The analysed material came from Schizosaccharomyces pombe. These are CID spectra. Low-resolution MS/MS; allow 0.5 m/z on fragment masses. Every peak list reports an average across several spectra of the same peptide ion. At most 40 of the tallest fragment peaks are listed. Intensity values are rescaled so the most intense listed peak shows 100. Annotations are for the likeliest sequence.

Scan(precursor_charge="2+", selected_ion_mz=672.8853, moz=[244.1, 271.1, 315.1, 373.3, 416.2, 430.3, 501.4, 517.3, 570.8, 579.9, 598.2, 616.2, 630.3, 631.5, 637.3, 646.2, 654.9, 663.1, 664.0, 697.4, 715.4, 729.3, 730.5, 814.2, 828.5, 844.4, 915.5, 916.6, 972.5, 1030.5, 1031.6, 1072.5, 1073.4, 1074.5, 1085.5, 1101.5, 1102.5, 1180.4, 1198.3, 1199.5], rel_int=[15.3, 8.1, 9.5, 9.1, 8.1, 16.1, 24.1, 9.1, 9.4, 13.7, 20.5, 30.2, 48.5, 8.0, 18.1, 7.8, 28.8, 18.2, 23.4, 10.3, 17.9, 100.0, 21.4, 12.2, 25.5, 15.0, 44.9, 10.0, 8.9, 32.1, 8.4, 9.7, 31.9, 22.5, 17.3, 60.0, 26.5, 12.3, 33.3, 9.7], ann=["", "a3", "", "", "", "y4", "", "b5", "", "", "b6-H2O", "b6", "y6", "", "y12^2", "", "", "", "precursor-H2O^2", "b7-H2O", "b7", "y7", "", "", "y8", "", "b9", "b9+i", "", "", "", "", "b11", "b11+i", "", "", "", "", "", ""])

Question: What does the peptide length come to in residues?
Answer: It contains 13 residues.

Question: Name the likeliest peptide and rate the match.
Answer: ANLAFVVSIASPR 99%